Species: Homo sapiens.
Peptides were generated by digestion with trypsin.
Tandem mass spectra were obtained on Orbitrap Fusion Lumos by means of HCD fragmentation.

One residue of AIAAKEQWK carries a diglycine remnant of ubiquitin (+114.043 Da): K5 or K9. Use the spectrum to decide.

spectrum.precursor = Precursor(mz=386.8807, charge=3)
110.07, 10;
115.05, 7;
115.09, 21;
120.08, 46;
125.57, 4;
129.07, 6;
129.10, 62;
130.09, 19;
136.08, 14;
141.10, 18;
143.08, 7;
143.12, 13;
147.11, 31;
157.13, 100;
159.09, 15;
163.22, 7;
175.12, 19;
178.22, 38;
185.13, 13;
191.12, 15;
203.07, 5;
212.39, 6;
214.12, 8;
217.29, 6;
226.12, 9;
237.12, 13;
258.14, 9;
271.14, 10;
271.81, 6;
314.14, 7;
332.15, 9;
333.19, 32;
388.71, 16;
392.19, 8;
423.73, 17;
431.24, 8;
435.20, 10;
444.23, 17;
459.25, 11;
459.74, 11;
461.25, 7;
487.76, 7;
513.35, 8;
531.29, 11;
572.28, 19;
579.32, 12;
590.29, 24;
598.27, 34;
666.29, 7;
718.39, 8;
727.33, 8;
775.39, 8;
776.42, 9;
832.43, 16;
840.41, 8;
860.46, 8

Ion evidence (y1 at 147.11, y2 at 333.19 and y4 at 590.29) fits K5, not K9. K5 is the site: AIAAK[GG]EQWK.

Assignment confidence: high, 99%
Annotation:
y1-H2O 129.10
y1-NH3 130.09
y1 147.11
a2 157.13
imm W 159.09
b2 185.13
y2 333.19
y3-NH3 444.23
y3 461.25
y7^2+ 487.76
y4-H2O 572.28
y4 590.29
y5 832.43